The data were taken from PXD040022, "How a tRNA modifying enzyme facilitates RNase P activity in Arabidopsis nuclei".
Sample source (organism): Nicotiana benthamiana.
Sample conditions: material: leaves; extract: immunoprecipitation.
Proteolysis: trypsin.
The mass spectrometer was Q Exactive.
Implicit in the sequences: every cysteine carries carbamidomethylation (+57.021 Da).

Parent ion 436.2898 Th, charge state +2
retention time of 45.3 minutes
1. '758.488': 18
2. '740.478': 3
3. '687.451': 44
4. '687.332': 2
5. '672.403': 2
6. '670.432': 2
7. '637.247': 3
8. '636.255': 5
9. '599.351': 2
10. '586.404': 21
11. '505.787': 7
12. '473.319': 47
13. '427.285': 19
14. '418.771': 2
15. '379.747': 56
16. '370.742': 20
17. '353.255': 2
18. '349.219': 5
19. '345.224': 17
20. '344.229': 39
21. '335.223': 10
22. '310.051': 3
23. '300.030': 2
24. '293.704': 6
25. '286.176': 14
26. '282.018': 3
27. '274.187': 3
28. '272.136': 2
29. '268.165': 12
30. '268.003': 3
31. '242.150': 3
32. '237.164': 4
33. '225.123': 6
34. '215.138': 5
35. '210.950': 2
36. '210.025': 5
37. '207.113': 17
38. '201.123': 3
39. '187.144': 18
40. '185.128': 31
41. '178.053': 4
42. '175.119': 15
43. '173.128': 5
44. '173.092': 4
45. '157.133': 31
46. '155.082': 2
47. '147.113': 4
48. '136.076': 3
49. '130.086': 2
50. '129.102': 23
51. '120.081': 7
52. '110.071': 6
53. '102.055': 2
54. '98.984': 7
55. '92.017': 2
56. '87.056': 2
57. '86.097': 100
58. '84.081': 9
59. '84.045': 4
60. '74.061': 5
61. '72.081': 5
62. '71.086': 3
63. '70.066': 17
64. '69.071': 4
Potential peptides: {"IATIKAVR": "99%"}
Elemental formula: C39H74N12O10 | Theoretical neutral mass: 870.5651 Da | Precursor mass error: -0.0 ppm | Matched intensity: 76% | Residues the ladder does not order: none
Peak annotations:
ion	m/z
imm. V	72.081
imm. T	74.061
imm. K-17	84.081
imm. L/I	86.097
internal AT-18	155.082
a2	157.133
internal AT	173.092
y1	175.119
b2	185.128
internal TI-28	187.144
internal TI	215.138
y4(2+)	237.164
b3-18	268.165
y2	274.187
b3	286.176
y5(2+)	293.704
y6-18(2+)	335.223
y6(2+)	344.229
y3	345.224
y7-18(2+)	370.742
y7(2+)	379.747
precursor-18(2+)	427.285
y4	473.319
y5	586.404
y6	687.451
y7-18	740.478
y7	758.488